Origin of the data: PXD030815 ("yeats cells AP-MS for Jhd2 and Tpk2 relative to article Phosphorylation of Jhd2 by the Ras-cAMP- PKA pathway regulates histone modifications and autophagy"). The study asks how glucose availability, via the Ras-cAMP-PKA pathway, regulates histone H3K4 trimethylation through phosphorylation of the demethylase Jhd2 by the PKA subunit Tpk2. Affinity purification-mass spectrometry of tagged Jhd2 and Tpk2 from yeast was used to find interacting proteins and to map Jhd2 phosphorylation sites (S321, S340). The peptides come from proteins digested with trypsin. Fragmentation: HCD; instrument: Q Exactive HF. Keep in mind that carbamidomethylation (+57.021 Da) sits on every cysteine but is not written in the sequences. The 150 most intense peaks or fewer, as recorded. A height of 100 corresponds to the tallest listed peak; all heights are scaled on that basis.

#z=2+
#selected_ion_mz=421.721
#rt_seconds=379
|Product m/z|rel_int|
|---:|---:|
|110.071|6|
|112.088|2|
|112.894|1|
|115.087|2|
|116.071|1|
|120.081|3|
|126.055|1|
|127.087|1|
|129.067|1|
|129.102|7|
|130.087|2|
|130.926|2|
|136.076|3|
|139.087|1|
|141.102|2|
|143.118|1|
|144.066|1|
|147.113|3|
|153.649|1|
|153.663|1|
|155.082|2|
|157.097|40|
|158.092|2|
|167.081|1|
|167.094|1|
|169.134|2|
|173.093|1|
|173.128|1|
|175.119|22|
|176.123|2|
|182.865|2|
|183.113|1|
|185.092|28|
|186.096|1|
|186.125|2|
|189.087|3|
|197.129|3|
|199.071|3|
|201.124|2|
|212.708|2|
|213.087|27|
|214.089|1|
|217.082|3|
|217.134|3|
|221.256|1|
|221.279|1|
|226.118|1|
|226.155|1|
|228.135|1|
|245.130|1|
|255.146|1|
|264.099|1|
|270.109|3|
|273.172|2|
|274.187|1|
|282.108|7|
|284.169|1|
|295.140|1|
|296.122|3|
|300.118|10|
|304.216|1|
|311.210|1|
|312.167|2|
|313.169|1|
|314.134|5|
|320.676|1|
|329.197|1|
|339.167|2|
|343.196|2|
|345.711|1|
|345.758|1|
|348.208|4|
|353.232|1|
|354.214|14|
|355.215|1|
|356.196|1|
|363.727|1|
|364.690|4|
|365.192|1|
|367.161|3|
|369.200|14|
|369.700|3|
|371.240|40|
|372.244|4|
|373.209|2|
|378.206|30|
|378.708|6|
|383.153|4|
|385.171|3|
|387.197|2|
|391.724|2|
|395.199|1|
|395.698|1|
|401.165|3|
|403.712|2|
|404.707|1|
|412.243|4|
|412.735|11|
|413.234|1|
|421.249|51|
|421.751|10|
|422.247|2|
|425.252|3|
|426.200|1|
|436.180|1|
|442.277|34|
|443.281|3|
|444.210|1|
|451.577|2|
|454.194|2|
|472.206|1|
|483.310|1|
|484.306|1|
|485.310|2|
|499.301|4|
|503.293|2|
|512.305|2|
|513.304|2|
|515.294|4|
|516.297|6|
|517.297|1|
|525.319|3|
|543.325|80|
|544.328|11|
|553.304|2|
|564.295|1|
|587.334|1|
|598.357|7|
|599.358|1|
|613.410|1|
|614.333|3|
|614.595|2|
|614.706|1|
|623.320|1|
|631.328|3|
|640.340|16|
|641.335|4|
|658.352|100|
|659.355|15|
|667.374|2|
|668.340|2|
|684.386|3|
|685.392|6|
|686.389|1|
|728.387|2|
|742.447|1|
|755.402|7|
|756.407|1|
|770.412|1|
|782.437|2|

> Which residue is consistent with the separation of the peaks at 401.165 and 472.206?
The spacing of 71.041 matches alanine (A), whose residue mass is 71.037.

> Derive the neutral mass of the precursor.
It comes to 841.427 Da, via (m/z − 1.00728) × 2.

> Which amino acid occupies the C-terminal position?
Residue: arginine (R).

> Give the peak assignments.
- y_1+ +R, 175.119
- y_2+ +V, 274.187
- y_3+ +P, 371.240
- y_4+ +A, 442.277
- y_5+ +T, 543.325
- y_6+ +D, 658.352
- y_7+ +P, 755.402
- y_7++, 378.206
- b_2+ +SP, 185.092
- b_3+ +D, 300.118
- b_4+ +T, 401.165
- b_5+ +A, 472.206
- y_1-NH3+, 158.092
- y_3-H2O+, 353.232
- y_3-NH3+, 354.214
- y_4-NH3+, 425.252
- y_5-H2O+, 525.319
- y_6-H2O+, 640.340
- y_6-H2O++, 320.676
- y_7-H2O++, 369.200
- b_2-H2O+, 167.081
- b_3-H2O+, 282.108
- b_4-H2O+, 383.153
- b_5-H2O+, 454.194
- a_2+, 157.097
- a_5+, 444.210
- TA-H2O internal, 155.082
- PV-CO internal, 169.134
- TA internal, 173.093
- DT-CO internal, 189.087
- PV internal, 197.129
- DT-H2O internal, 199.071
- PD internal, 213.087
- DT internal, 217.082
- PDT-H2O internal, 296.122
- PDT internal, 314.134
- PDTA internal, 385.171
- imm R-NH3, 112.088
- y_1+ 13C, 176.123
- b_2+ 13C, 186.096
- PD internal 13C, 214.089
- y_3-NH3+ 13C, 355.215
- y_7-H2O++ 13C, 369.700
- y_3+ 13C, 372.244
- y_7++ 13C, 378.708
- y_4+ 13C, 443.281
- y_5+ 13C, 544.328
- y_6+ 13C, 659.355
- y_7+ 13C, 756.407

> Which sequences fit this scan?
SPDTAPVR [secure]

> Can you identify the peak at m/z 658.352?
The signal at m/z 658.352 corresponds to y_6+, namely the last 6 residues (DTAPVR), charge 1+.

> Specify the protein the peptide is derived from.
Cofilin (COF1, Q03048), residues 89 to 96.

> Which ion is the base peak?
m/z 658.352 corresponds to y_6+, i.e. the last 6 residues (DTAPVR), charge 1+.